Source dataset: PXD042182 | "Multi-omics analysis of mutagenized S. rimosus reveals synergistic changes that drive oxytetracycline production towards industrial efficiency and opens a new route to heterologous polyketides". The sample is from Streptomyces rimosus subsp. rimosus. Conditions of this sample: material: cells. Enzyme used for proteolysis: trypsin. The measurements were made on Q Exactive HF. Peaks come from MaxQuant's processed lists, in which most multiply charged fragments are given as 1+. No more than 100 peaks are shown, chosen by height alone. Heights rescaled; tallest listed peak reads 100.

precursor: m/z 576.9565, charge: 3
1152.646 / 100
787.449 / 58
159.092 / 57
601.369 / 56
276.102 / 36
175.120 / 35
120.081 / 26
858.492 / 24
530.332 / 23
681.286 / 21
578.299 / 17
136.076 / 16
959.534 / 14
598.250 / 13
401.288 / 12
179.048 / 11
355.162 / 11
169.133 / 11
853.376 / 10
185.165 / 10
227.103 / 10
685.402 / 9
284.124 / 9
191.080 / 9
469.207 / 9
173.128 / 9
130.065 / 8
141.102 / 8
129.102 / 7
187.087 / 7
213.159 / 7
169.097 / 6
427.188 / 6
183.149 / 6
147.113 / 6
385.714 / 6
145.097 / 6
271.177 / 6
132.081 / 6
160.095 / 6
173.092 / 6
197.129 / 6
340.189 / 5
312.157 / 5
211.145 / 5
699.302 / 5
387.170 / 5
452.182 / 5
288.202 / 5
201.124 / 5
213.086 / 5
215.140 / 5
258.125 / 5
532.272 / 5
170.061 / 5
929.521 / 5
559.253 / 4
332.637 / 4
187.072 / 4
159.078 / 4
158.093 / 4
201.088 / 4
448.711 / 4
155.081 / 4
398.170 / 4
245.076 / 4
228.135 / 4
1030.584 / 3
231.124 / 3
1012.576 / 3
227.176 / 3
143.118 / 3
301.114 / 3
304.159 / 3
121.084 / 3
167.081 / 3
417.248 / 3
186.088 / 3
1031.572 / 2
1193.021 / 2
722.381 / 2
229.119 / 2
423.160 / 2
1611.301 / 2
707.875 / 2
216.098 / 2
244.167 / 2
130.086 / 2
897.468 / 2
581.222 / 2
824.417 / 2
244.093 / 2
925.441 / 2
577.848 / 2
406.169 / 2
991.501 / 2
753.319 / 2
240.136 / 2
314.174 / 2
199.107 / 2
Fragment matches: 175.120 = y1, 288.202 = y2, 401.288 = y3, 530.332 = y4, 601.369 = y5, 787.449 = y6, 858.492 = y7, 959.534 = y8, 169.097 = b2, 284.124 = b3, 355.162 = b4, 469.207 = b5, 598.250 = b6, 699.302 = b7, 158.093 = y1-NH3, 271.177 = y2-NH3, 385.714 = y6-NH3++, 452.182 = b5-NH3, 581.222 = b6-NH3, 681.286 = b7-H2O, 853.376 = b9-H2O, 141.102 = a2, 145.097 = internal-TA-CO, 155.081 = internal-TA-H2O, 159.078 = internal-AD-CO, 173.092 = internal-TA, 186.088 = internal-AN, 187.072 = internal-AD, 201.088 = internal-AE, 216.098 = internal-NE-CO, 227.176 = internal-IL, 244.093 = internal-NE, 258.125 = internal-AW, 301.114 = internal-DAN, 314.174 = internal-AEI, 387.170 = internal-WAE, 159.092 = imm(W), 160.095 = imm(W) isotope
Putative IDs:
1) PADANETATAWAEILR, 99%
PTMs: none
Chemical formula: C75H117N21O26
Theoretical neutral mass: 1727.8479 Da
Mass error: -0.1 ppm
Intensity explained: 50%
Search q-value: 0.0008
Source protein: Transketolase (tkt, A0ABY3Z9W4)
Protein positions: 517-532
Organism: Streptomyces rimosus
Residues whose order the peaks leave open: P1-A2